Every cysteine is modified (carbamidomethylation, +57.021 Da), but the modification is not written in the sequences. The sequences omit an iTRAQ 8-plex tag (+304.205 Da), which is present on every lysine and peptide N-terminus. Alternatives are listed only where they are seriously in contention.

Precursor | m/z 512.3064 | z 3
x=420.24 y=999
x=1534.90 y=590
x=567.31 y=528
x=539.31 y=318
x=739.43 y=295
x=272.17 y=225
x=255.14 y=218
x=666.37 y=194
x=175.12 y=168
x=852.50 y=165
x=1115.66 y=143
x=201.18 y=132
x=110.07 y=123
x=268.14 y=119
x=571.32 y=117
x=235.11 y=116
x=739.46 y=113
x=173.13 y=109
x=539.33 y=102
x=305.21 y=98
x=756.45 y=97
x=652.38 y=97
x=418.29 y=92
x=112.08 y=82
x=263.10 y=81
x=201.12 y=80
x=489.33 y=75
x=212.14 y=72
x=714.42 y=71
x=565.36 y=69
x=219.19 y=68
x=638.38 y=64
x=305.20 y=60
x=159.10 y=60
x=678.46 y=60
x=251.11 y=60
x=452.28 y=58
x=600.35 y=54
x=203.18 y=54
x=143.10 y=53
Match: DFVLSLQRPR
Probability: 99%
Modified residues: only the fixed ones; Calculated monoisotopic mass: 1533.8934 Da; Cleavages seen: 6 of 9; Stretches of unproven order: S5-R8
Peak annotations: 420.24 is b1, 1534.90 is parent, 567.31 is b2, 539.31 is a2, 739.43 is y6-NH3, 272.17 is y2, 255.14 is y2-NH3, 666.37 is b3, 175.12 is y1, 852.50 is y7-NH3, 1115.66 is y9, 173.13 is internal LS-CO, 305.21 is whole tag, 756.45 is y6, 652.38 is y5-NH3, 201.12 is internal LS, 638.38 is a3

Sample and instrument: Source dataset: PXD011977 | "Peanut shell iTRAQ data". The sample was taken from Arachis hypogaea. Recorded for this sample: run type: fraction series; material: shell; extract: high-pH reversed-phase peptide fraction; itraq channels: mixed treatment conditions. The sample was digested using trypsin. Data acquired on TripleTOF 5600.